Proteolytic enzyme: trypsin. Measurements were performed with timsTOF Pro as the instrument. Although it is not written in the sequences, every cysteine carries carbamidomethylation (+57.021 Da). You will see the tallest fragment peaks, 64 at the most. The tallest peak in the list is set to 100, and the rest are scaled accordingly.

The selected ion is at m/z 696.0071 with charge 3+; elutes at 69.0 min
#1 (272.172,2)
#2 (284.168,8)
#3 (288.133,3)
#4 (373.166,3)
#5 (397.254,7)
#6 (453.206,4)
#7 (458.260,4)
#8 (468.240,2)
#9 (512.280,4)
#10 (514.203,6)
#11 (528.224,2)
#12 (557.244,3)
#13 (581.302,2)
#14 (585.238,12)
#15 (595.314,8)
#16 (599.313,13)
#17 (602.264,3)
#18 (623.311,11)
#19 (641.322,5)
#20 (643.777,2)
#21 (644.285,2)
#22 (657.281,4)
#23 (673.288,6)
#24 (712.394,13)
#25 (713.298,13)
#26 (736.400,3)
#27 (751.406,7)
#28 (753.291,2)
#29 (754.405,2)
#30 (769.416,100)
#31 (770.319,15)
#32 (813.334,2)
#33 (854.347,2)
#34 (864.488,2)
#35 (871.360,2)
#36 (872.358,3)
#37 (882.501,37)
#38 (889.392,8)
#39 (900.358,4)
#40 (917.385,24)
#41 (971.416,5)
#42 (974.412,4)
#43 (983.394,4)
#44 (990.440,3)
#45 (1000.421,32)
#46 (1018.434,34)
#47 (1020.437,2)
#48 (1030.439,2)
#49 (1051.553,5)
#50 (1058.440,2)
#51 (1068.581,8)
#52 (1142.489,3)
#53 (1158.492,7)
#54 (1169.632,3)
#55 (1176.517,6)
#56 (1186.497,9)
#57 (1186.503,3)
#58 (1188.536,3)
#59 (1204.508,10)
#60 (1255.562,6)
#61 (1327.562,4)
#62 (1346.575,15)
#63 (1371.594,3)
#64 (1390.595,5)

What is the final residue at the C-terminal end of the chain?
K (lysine).

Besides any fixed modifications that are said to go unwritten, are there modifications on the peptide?
Modifications to report: none.

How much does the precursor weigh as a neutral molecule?
2084.999 Da, from (m/z − 1.00728) × 3.

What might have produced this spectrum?
NFDHAQGFTWIGLSDIHK
P(correct): 0.99

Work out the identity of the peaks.
284.168 is y2 | 397.254 is y3 | 512.280 is y4 | 599.313 is y5 | 712.394 is y6 | 769.416 is y7 | 882.501 is y8 | 1068.581 is y9 | 1169.632 is y10 | 514.203 is b4 | 585.238 is b5 | 713.298 is b6 | 770.319 is b7 | 917.385 is b8 | 1018.434 is b9 | 1204.508 is b10 | 581.302 is y5-H2O | 864.488 is y8-H2O | 1051.553 is y9-NH3 | 753.291 is b7-NH3 | 900.358 is b8-NH3 | 1000.421 is b9-H2O | 1186.503 is b10-H2O | 557.244 is a5 | 889.392 is a8 | 990.440 is a9 | 1176.517 is a10 | 288.133 is internal TW | 453.206 is internal SDIH

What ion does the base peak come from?
The peak at m/z 769.416 is assigned to y7, which represents the last 7 residues (GLSDIHK), charge 1+.

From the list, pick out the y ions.
y2, y3, y4, y5, y6, y7, y8, y9 and y10.

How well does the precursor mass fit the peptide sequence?
Theoretical m/z = 696.0096, thus error = -3.5 ppm.